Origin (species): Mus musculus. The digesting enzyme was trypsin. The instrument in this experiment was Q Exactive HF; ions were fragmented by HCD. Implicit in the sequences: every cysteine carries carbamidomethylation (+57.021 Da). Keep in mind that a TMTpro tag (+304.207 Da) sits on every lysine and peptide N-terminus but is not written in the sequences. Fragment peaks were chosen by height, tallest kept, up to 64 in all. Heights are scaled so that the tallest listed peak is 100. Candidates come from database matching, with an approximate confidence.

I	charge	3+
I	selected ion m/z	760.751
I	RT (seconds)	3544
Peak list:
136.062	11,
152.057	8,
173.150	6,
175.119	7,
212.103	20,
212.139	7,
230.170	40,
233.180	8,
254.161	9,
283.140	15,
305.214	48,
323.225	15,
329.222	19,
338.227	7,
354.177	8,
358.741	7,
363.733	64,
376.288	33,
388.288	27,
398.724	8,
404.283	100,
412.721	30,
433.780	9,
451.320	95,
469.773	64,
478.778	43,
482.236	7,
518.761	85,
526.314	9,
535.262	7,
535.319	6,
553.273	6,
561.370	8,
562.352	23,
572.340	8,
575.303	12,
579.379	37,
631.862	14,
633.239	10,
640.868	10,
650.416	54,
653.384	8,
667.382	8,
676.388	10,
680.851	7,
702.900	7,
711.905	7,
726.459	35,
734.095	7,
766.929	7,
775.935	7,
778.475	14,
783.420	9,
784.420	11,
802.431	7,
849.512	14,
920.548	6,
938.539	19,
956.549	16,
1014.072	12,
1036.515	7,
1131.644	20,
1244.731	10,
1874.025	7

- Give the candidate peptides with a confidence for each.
  VPRS[Phospho]PDLPNAAQAQK [near certain]

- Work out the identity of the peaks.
  451.320 = y1, 579.379 = y2, 650.416 = y3, 778.475 = y4, 849.512 = y5, 920.548 = y6, 1131.644 = y8, 1244.731 = y9, 404.283 = b1, 329.222 = b3(2+), 412.721 = b4(2+), 1036.515 = b6, 518.761 = b6(2+), 575.303 = b7(2+), 680.851 = b9(2+), 561.370 = y2-H2O, 562.352 = y2-NH3, 726.459 = b4-H3PO4, 363.733 = b4-H3PO4(2+), 938.539 = b6-H3PO4, 469.773 = b6-H3PO4(2+), 526.314 = b7-H3PO4(2+), 631.862 = b9-H3PO4(2+), 667.382 = b10-H3PO4(2+), 702.900 = b11-H3PO4(2+), 766.929 = b12-H3PO4(2+), 376.288 = a1, 212.103 = PN internal, 254.161 = PR internal, 283.140 = PNA internal, 354.177 = PNAA internal, 482.236 = PNAAQ internal, 553.273 = PNAAQA internal, 633.239 = PRS[Phospho]PD internal, 305.214 = intact tag

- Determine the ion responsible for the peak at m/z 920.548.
  At m/z 920.548 the ion is y6, which denotes the last 6 residues (AAQAQK), charge 1+.